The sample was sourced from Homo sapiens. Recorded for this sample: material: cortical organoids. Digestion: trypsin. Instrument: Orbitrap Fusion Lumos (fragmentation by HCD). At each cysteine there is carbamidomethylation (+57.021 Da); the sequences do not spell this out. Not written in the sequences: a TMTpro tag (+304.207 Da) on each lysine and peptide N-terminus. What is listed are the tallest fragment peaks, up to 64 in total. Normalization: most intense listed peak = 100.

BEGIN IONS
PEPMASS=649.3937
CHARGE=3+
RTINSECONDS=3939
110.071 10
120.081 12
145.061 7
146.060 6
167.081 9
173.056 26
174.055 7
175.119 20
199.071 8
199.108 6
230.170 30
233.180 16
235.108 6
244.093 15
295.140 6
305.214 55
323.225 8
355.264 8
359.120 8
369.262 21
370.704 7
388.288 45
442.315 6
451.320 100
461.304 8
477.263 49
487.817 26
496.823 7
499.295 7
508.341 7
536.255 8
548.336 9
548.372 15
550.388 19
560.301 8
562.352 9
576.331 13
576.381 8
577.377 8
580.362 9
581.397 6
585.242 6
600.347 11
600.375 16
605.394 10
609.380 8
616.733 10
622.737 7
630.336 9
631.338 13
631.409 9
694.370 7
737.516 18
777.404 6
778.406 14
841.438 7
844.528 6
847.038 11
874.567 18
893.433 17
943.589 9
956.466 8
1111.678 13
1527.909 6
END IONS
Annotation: 451.32 = y(1)+ | 550.39 = y(2)+ | 874.57 = y(5)+ | 737.52 = b(1)+ | 369.26 = b(1)++ | 943.59 = y(6)-H3PO4+ | 1111.68 = y(8)-H3PO4+ | 487.82 = b(4)-H3PO4++ | 576.33 = b(5)-H2O++ | 600.38 = b(6)-H3PO4++ | 616.73 = p-H3PO4+++ | 305.21 = cleaved tag
ID: KPAS(ph)PQVVK (confidence 99%)
Mods: phosphorylation on S4 | Chemical formula: C67[13C]21H152N15[15N]6O24P | Explained intensity: 36% | Cleavages seen: 4 of 8 | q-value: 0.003 | From protein: G protein-regulated inducer of neurite outgrowth 3 (GPRIN3, Q6ZVF9) | Location: 539-547 | Taxon: Homo sapiens | Observed mass: 1945.159 Da